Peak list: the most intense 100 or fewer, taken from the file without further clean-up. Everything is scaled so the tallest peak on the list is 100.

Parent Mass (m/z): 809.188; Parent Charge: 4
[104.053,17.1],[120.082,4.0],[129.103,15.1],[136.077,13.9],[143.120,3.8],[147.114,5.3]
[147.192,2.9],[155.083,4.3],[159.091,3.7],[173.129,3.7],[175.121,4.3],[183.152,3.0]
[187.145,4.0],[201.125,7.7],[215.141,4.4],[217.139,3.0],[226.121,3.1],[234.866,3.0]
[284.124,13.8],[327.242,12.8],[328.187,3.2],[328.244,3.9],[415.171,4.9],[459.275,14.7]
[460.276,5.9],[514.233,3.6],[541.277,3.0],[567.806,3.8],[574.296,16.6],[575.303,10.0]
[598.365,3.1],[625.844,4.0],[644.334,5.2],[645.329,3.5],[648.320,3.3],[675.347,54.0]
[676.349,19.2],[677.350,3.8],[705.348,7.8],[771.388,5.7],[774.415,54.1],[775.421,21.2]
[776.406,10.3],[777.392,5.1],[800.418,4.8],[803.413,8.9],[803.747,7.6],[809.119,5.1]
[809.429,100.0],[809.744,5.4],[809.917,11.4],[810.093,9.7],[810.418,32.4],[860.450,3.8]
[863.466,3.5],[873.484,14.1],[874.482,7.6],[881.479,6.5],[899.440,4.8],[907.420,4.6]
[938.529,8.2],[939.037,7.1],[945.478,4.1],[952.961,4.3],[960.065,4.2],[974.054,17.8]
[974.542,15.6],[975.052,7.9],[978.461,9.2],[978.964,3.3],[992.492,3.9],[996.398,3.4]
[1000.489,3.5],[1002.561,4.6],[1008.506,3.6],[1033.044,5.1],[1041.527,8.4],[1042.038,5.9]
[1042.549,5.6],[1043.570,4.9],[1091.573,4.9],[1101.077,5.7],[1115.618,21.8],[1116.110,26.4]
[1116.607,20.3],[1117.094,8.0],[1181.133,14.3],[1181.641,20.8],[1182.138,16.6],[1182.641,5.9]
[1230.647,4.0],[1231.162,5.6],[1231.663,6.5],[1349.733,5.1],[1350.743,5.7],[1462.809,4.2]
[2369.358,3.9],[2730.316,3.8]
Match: KVVPGPIVDDETVIDKGLAPGEMVVTDGQVR [0.90]
PTMs: none
Share of listed intensity explained: 52%
Protein match: Efflux RND transporter periplasmic adaptor subunit (C3Y92_04845, A0A4P6HIG8)
Observed mass: 3232.723 Da
Order not fixed by the main ion series: K1-V3, P4-T12, D15-L18, P20-E22, G28-V30
Fragment ions: y1 at 175.12; y4 at 459.28; y5 at 574.30; y6 at 675.35; y7 at 774.42; y8 at 873.48; y12^2+ at 644.33; b3 at 327.24; b12^2+ at 625.84; b13 at 1349.73; b14 at 1462.81; b18^2+ at 938.53; b19^2+ at 974.05; b22^2+ at 1115.62; b23^2+ at 1181.13; b24^2+ at 1230.65; b10-H2O at 1002.56; internal PG at 155.08; internal TV-CO at 173.13; internal TV at 201.13; internal APG at 226.12; internal PGE at 284.12; internal IVD at 328.19; internal PGEM at 415.17; internal PGEMV at 514.23; imm(M) at 104.05; b3 13C at 328.24; y4 13C at 460.28; y5 13C at 575.30; y6 13C at 676.35; y6 13C2 at 677.35; y7 13C at 775.42; y8 13C at 874.48; b18^2+ 13C at 939.04; b22^2+ 13C at 1116.11; b22^2+ 13C2 at 1116.61; b23^2+ 13C at 1181.64; b23^2+ 13C2 at 1182.14; b23^2+ 13C3 at 1182.64; b13 13C at 1350.74

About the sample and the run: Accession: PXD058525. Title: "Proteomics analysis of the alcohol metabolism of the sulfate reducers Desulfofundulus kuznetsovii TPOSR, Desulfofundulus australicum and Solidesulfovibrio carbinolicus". Digestion protease: trypsin. The fragmentation method was HCD, and the measurements were made on Orbitrap Exploris 480.